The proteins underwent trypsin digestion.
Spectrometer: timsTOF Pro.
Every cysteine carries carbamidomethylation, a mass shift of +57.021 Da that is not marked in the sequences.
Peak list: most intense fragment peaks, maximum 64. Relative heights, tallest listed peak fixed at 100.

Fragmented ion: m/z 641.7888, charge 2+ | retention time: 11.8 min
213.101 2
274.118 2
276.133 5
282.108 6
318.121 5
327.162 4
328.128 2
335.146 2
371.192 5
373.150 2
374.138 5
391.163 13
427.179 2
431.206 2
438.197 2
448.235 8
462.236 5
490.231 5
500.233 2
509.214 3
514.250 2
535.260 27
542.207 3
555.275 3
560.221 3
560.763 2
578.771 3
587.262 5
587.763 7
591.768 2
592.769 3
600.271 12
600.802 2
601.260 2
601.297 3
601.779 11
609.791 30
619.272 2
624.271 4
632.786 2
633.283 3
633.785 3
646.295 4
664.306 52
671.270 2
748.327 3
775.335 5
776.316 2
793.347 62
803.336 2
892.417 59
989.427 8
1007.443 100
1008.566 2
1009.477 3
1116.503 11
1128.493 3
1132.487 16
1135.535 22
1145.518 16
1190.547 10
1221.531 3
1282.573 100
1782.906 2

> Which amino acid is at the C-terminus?
Arginine (R).

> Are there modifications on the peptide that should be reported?
Yes. Modification list: oxidation on M1.

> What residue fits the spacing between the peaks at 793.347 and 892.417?
Gap 99.070: valine (V), residue mass 99.068.

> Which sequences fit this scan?
M(+15.99)KDVEESICR (99%)

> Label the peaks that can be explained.
m/z 274.12: internal IC
m/z 276.13: b2
m/z 318.12: y2-NH3
m/z 327.16: b3-CH4SO
m/z 335.15: y2
m/z 373.15: b3-H2O
m/z 374.14: b3-NH3
m/z 391.16: b3
m/z 431.21: y3-NH3
m/z 438.20: y7-NH3++
m/z 448.24: y3
m/z 462.24: a4
m/z 490.23: b4
m/z 535.26: y4
m/z 555.28: b5-CH4SO
m/z 601.26: b5-H2O
m/z 609.79: p-CH4SO++
m/z 619.27: b5
m/z 632.79: p-H2O++
m/z 633.28: p-H2O++ isotope
m/z 633.79: p-H2O++ 2nd isotope
m/z 646.30: y5-H2O
m/z 664.31: y5
m/z 775.34: y6-H2O
m/z 776.32: y6-NH3
m/z 793.35: y6
m/z 892.42: y7
m/z 989.43: y8-H2O
m/z 1007.44: y8
m/z 1135.54: y9
m/z 1282.57: p

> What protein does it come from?
Serpin domain-containing protein (A0A8C2AMV3, Cyprinus carpio), residues 297 to 306; number of other genes with the same peptide: 2.